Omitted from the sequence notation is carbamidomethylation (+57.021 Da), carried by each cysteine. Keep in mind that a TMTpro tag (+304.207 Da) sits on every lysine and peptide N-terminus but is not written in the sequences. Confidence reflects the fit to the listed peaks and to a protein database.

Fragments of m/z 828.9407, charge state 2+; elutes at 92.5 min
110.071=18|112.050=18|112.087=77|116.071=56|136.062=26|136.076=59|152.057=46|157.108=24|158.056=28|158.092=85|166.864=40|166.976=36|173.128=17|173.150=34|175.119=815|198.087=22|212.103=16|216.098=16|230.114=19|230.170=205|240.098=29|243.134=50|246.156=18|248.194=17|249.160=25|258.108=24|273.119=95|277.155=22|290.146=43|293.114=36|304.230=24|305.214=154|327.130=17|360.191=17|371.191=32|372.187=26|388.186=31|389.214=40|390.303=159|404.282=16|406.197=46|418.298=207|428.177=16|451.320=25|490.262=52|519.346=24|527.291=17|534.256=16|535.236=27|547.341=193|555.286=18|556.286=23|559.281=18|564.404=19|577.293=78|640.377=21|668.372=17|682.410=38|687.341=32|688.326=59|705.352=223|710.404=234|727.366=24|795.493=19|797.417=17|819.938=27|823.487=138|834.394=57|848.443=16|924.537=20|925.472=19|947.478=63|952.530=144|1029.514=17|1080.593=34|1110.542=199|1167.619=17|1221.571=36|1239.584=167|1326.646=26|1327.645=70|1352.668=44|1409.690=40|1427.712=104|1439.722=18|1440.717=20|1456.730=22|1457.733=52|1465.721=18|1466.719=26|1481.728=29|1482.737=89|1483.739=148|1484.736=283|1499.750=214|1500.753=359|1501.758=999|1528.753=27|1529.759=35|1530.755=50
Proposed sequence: IEYLEQSTVDR - 99%
Mods: only the fixed ones
Chemical formula: C66[13C]7H118N16[15N]2O25
Monoisotopic mass: 1655.8691 Da
Intensity explained: 53%
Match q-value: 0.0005
Source protein: Unconventional myosin-XVIIIb (MYO18B, Q8IUG5)
Protein positions: 1952-1962
Order not fixed by the main ion series: none
Labelled peaks:
175.119: y1
290.146: y2
389.214: y3
490.262: y4
577.293: y5
705.352: y6
834.394: y7
947.478: y8
1110.542: y9
1239.584: y10
418.298: b1
547.341: b2
710.404: b3
823.487: b4
952.530: b5
1080.593: b6
1167.619: b7
157.108: y1-H2O
158.092: y1-NH3
273.119: y2-NH3
372.187: y3-NH3
559.281: y5-H2O
687.341: y6-H2O
688.326: y6-NH3
1221.571: y10-H2O
390.303: a1
519.346: a2
682.410: a3
795.493: a4
924.537: a5
819.938: precursor-H2O^2
198.087: int(QS-H2O)
216.098: int(QS)
230.114: int(EQ-CO)
240.098: int(EQ-H2O)
243.134: int(LE)
249.160: int(YL-CO)
258.108: int(EQ)
277.155: int(YL)
293.114: int(EY)
371.191: int(LEQ)
388.186: int(EYL-H2O)
406.197: int(EYL)
534.256: int(YLEQ)
535.236: int(EYLE)
112.087: imm. R-NH3
136.076: imm. Y
305.214: intact tag

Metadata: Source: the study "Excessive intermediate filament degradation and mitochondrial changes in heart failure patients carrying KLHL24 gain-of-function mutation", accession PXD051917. Source organism: Homo sapiens. Enzymatic digestion was performed using trypsin. Fragment spectra were generated by HCD and measured on Orbitrap Exploris 480.